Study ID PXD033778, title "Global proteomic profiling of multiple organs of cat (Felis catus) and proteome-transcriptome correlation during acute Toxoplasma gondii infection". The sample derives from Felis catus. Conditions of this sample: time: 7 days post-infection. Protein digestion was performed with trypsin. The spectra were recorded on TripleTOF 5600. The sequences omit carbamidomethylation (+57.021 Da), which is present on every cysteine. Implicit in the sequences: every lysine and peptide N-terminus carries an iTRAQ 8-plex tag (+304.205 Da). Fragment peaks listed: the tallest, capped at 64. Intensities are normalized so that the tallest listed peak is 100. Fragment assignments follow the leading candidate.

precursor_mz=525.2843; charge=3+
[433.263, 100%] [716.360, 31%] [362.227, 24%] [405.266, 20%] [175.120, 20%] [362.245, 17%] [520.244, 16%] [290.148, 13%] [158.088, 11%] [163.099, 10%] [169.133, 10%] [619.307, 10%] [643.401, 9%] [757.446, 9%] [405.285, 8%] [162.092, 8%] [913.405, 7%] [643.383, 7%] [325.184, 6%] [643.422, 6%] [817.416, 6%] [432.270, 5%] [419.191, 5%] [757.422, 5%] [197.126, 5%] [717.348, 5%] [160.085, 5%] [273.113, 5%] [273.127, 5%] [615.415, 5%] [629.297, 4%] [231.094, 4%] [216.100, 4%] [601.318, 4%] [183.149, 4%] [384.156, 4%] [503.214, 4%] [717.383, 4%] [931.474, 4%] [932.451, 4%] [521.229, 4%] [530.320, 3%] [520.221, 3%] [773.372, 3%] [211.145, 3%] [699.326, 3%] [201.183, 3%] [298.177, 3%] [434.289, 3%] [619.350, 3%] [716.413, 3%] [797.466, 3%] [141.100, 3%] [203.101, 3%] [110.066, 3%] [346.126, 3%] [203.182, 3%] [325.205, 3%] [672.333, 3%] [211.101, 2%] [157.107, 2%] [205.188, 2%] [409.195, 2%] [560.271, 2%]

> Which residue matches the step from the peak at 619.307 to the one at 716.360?
Gap of 97.053 observed, consistent with residue mass 97.053 for proline (P).

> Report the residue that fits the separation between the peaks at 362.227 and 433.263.
Peak-to-peak difference 71.036; matches alanine (A), residue mass 71.037.

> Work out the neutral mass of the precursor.
Result 1572.831 Da; calc: (m/z − 1.00728) × 3.

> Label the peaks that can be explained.
* 175.120 = y1
* 183.149 = internal-PL-CO
* 211.145 = internal-PL
* 216.100 = internal-NT
* 290.148 = y2
* 298.177 = internal-TPV
* 346.126 = internal-TED
* 362.227 = b1
* 419.191 = y3
* 433.263 = b2
* 503.214 = y4-NH3
* 520.244 = y4
* 530.320 = b3
* 615.415 = a4
* 619.307 = y5
* 643.401 = b4
* 699.326 = y6-NH3
* 716.360 = y6
* 757.446 = b5
* 817.416 = y7

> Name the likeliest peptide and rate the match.
GAPLNTPVTEDR
Conf.: near certain, 99%